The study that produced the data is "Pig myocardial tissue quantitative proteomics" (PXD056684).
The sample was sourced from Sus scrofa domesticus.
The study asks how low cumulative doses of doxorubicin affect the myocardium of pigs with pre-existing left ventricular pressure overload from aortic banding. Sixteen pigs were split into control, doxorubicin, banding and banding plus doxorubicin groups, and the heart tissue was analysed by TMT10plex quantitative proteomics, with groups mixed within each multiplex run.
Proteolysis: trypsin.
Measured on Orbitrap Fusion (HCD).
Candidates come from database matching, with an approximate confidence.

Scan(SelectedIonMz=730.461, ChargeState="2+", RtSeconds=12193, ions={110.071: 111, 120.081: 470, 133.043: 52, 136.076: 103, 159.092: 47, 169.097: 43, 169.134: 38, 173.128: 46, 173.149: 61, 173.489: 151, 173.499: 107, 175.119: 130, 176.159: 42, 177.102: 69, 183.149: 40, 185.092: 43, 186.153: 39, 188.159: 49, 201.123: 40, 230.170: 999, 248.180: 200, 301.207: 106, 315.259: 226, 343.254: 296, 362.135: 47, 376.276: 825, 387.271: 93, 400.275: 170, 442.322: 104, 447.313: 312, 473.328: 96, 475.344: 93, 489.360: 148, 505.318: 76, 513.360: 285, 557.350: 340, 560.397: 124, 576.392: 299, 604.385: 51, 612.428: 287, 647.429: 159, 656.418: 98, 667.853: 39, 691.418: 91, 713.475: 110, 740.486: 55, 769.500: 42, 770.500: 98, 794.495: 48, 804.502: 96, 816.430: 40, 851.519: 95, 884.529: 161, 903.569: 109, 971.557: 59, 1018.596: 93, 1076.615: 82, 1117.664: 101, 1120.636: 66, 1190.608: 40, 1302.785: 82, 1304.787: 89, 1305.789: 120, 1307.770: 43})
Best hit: (tmt)-IVDVLDSIK(tmt) (almost certain)
Calculated monoisotopic mass: 1458.9063 Da | Explained intensity: 46% | Cleavages seen: 8 of 8 | Source protein: Carbonic anhydrase (CA2, A0A8D0JUY7) | Taxon: Sus scrofa | Stretches of unproven order: none
Peak assignments: 376.276 (y1) | 489.360 (y2) | 576.392 (y3) | 691.418 (y4) | 804.502 (y5) | 903.569 (y6) | 1018.596 (y7) | 1117.664 (y8) | 343.254 (b1) | 442.322 (b2) | 557.350 (b3) | 656.418 (b4) | 769.500 (b5) | 884.529 (b6) | 971.557 (b7) | 315.259 (a1) | 230.170 (tag ion)
Likely co-fragmented peptide: (tmt)-AVLVTGC(cam)DSGFGFSLAK(tmt)/3 at m/z 729.73, with 400.275 (b2) | 447.313 (y2) | 513.360 (b3) | 560.397 (y3) | 612.428 (b4) | 647.429 (y4) | 713.475 (b5) | 770.500 (b6) | 794.495 (y5) | 851.519 (y6)